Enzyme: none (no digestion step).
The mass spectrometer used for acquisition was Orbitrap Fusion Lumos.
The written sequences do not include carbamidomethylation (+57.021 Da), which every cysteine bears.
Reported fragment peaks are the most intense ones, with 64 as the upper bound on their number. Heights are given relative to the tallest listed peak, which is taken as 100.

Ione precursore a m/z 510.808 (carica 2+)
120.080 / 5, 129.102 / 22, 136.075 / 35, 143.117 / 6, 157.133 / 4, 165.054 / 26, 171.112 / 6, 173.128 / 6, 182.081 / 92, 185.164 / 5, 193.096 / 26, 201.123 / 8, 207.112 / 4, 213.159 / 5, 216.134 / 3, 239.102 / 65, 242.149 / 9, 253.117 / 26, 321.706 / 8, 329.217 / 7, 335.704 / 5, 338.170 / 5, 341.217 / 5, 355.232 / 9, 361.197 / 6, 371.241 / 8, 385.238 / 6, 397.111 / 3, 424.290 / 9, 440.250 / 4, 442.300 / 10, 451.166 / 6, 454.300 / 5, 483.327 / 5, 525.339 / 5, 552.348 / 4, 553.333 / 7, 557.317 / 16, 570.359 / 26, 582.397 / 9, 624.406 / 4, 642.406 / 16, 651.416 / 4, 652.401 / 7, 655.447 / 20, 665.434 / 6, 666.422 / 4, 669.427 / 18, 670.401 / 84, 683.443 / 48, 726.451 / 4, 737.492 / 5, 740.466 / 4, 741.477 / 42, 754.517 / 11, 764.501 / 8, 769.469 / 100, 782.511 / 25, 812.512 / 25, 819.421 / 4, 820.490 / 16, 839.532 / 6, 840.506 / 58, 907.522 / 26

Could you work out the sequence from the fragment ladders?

Precursor record: m/z 510.808 | charge 2+ | neutral mass 1019.601 Da.

Beginning at water plus a proton (19.018), read the y ions from the C-terminus:
y1 182.081: +163.063 = Y
y2 239.102: +57.021 = G
y3 338.170: +99.068 = V
y ion 820.490: +482.320 = residues left unassigned
y ion 907.522: +87.032 = S
End of the y ladder to MH+: 113.09 = L/I

With a proton (1.007) as the starting point, the b ladder from the N-terminus reads:
b2 201.123: +200.116 = possibly L/I + S, or T + V
b3 329.217: +128.094 = K
b4 442.300: +113.083 = L/I
b5 570.359: +128.059 = Q
b6 683.443: +113.084 = L/I
b7 782.511: +99.068 = V
b8 839.532: +57.021 = G
The gap from the last b ion to the whole peptide (MH+, less water) is 163.07, which corresponds to Y

The peptide LSKIQLVGY is the match, with a theoretical mass of 1019.602 Da. The mass differences alone cannot distinguish L from I.

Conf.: very strong
Identified fragments: 136.075 -> imm. Y; 173.128 -> a2; 182.081 -> y1; 201.123 -> b2; 239.102 -> y2; 329.217 -> b3; 338.170 -> y3; 341.217 -> internal-QLV; 355.232 -> internal-IQL; 424.290 -> b4-18; 442.300 -> b4; 454.300 -> internal-IQLV; 483.327 -> internal-KIQL; 552.348 -> b5-18; 553.333 -> b5-17; 570.359 -> b5; 655.447 -> a6; 665.434 -> b6-18; 666.422 -> b6-17; 683.443 -> b6; 754.517 -> a7; 764.501 -> b7-18; 782.511 -> b7; 820.490 -> y7; 839.532 -> b8; 907.522 -> y8